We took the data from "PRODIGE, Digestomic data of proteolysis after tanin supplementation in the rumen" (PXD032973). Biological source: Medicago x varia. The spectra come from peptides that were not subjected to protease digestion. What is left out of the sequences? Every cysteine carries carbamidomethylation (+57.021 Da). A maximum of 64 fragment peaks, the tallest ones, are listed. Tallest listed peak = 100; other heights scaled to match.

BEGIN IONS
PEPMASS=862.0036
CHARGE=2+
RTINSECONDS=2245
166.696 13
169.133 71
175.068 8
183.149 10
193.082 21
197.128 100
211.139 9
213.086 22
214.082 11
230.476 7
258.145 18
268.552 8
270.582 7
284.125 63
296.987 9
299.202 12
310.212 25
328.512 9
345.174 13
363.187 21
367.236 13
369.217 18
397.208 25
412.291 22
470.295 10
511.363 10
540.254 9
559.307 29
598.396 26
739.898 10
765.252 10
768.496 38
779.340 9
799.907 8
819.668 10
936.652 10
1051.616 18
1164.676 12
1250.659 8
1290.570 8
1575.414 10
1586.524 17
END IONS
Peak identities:
193.082  y2
363.187  y4
559.307  y6
299.202  b3
412.291  b4
511.363  b5
768.496  b8
1051.616  b11
1164.676  b12
175.068  y2-H2O
345.174  y4-H2O
258.145  internal-VTG
284.125  internal-PDA
310.212  internal-IPV
367.236  internal-PVIG
397.208  internal-PDAI
Suggested sequence: AVKIVTGVPDAIPVIGSS
Confidence: probable
Elemental formula: C78H135N19O24
Error: -0.1 ppm
Cleavages seen: 8 of 17